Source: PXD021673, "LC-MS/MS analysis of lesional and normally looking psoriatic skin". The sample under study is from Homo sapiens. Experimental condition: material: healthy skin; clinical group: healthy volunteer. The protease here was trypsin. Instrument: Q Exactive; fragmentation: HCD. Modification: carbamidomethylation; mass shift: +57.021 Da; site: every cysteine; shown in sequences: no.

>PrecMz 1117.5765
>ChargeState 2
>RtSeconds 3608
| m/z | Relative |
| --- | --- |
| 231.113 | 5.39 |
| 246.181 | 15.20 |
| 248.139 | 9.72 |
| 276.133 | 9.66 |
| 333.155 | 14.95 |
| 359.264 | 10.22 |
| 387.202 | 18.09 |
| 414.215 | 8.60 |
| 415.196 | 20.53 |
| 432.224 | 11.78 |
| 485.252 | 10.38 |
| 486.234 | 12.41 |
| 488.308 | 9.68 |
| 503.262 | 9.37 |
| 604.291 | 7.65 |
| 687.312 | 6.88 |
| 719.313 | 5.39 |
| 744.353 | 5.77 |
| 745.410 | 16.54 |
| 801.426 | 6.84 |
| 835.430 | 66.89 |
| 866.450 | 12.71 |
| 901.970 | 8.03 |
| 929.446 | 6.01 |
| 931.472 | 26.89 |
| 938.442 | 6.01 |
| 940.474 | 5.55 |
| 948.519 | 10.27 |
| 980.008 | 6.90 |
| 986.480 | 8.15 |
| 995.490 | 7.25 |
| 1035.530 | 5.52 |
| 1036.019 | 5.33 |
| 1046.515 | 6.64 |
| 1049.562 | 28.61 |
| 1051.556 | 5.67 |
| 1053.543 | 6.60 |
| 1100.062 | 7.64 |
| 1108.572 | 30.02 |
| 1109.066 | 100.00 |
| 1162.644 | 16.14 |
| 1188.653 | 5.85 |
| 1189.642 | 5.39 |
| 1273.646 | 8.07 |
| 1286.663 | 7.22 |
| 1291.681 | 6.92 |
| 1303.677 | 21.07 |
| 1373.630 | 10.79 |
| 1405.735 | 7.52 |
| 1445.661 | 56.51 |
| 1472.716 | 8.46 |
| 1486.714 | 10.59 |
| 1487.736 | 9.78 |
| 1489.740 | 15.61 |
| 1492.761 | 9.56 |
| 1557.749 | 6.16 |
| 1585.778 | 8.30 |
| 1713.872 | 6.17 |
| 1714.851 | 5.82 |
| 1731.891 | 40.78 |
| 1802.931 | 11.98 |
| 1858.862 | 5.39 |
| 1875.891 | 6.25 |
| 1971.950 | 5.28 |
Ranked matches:
  QFGVAPFTIARN[Deamidated]ADQEELVK	very high, 98%
Mods: deamidation on N12; Monoisotopic mass: 2233.1379 Da; Bond coverage: 12 of 19; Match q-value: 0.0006; Taxon: Homo sapiens; Observed mass: 2233.138 Da
Interpreted peaks: [(246.181, "y(2)"), (248.139, "a(2)"), (276.133, "b(2)"), (333.155, "b(3)"), (359.264, "y(3)"), (414.215, "b(4)-H2O"), (415.196, "b(4)-NH3"), (432.224, "b(4)"), (485.252, "b(5)-H2O"), (486.234, "b(5)-NH3"), (488.308, "y(4)"), (503.262, "b(5)"), (745.410, "y(6)"), (866.450, "y(15)++"), (901.970, "y(16)++"), (929.446, "b(17)-H2O++"), (931.472, "y(8)"), (938.442, "b(17)++"), (980.008, "y(18)++"), (986.480, "b(18)-NH3++"), (1035.530, "b(19)-H2O++"), (1036.019, "b(19)-NH3++"), (1053.543, "y(19)++"), (1108.572, "precursor-H2O++"), (1109.066, "precursor-NH3++"), (1188.653, "b(11)"), (1273.646, "y(11)"), (1286.663, "b(12)-NH3"), (1303.677, "b(12)"), (1472.716, "b(14)-NH3"), (1489.740, "b(14)"), (1713.872, "y(15)-H2O"), (1714.851, "y(15)-NH3"), (1731.891, "y(15)"), (1802.931, "y(16)"), (1858.862, "b(17)-NH3"), (1875.891, "b(17)"), (1971.950, "b(18)-NH3")]